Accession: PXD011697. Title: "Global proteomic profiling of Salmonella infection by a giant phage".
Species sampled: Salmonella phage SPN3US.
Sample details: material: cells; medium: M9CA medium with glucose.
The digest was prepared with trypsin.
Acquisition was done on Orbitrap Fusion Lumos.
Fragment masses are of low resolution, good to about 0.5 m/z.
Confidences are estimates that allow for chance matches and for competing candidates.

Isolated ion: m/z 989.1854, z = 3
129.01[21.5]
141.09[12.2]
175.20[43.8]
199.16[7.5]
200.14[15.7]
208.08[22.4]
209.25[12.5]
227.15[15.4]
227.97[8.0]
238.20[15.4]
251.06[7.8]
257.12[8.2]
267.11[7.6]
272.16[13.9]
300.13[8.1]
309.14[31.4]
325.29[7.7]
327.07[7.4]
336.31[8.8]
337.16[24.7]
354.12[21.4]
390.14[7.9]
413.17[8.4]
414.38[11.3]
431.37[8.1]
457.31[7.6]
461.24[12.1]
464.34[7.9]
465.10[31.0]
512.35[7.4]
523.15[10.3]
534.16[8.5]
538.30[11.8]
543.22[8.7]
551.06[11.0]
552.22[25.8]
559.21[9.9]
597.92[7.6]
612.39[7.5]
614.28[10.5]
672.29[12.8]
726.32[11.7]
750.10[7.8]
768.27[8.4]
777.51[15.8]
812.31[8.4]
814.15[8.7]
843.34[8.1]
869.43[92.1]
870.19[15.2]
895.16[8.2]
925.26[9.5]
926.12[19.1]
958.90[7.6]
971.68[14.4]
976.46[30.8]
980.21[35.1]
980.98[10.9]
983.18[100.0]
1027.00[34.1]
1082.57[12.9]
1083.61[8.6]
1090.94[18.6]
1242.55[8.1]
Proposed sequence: QPGAQSSEQTTLPSGLQIGTGVRPVATER (confident)
Modified residues: none | Formula: C124H209N39O45 | Matched intensity: 52% | Backbone bonds with an ion: 11 of 28 | Measured neutral mass: 2964.534 Da | Residues the ladder does not order: Q1-A4, S6-E8, P13-S14, G15-G19, T20-R23, P24-E28
What each peak is: 175.20 y1+, 208.08 b2-H2O+, 337.16 b4-NH3+ or y6++, 354.12 b4+, 457.31 b9++, 465.10 b5-NH3+, 543.22 y10++, 552.22 b6-NH3+, 672.29 y6+, 726.32 b15-H2O++, 777.51 y15++, 869.43 y17++, 895.16 y26+++ or b9-H2O+, 926.12 y18++, 976.46 y19++, 983.18 p-H2O+++, 1027.00 y20++, 1090.94 y21++, 1242.55 y24++